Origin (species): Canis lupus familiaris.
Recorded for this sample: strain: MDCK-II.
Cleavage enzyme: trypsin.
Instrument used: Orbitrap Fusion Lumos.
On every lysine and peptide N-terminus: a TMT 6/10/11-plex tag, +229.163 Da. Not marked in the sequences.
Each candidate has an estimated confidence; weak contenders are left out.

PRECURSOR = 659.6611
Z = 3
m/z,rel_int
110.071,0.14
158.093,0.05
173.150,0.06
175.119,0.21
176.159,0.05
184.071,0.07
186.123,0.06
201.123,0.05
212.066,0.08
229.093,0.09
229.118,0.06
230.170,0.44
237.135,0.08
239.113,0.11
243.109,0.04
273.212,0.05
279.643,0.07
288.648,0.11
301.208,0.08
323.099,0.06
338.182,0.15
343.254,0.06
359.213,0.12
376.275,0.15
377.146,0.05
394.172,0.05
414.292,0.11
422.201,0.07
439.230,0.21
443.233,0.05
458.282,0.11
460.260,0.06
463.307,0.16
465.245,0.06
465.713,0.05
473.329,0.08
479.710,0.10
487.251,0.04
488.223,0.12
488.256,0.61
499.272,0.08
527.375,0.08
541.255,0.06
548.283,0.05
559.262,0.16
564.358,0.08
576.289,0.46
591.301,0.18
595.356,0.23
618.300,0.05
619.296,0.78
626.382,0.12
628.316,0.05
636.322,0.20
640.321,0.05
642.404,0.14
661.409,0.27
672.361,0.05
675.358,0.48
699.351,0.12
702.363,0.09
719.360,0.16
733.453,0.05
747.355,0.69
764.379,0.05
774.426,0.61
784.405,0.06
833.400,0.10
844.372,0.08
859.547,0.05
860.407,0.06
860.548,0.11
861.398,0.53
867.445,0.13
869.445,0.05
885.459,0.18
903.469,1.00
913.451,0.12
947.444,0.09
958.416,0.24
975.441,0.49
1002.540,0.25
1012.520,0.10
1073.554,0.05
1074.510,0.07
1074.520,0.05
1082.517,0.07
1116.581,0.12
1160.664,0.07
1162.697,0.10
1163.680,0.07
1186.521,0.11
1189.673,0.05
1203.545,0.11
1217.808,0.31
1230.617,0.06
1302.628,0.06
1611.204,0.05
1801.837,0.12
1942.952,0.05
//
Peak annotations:
- 175.119: y1
- 338.182: y2
- 439.230: y3
- 576.289: y4
- 288.648: y4^2
- 675.358: y5
- 774.426: y6
- 903.469: y7
- 1002.540: y8
- 1116.581: y9
- 1230.617: y10
- 359.213: b1
- 488.256: b2
- 619.296: b3
- 747.355: b4
- 861.398: b5
- 975.441: b6
- 1074.510: b7
- 1203.545: b8
- 1302.628: b9
- 158.093: y1-NH3
- 422.201: y3-NH3
- 559.262: y4-NH3
- 279.643: y4-H2O^2
- 885.459: y7-H2O
- 443.233: y7-H2O^2
- 844.372: b5-NH3
- 958.416: b6-NH3
- 1186.521: b8-NH3
- 460.260: a2
- 591.301: a3
- 719.360: a4
- 833.400: a5
- 947.444: a6
- 201.123: internal VE-CO
- 229.093: internal NN
- 229.118: internal VE
- 237.135: internal VH
- 239.113: internal HT
- 243.109: internal QN
- 465.245: internal EVVH
- 110.071: immonium H
- 230.170: intact tag
Shortlist:
1. EEMQNNVEVVHTYR	confident
Matched intensity: 66%
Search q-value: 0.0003
Protein's organism: Canis lupus
Observed mass: 1975.961 Da
Residues whose order the peaks leave open: none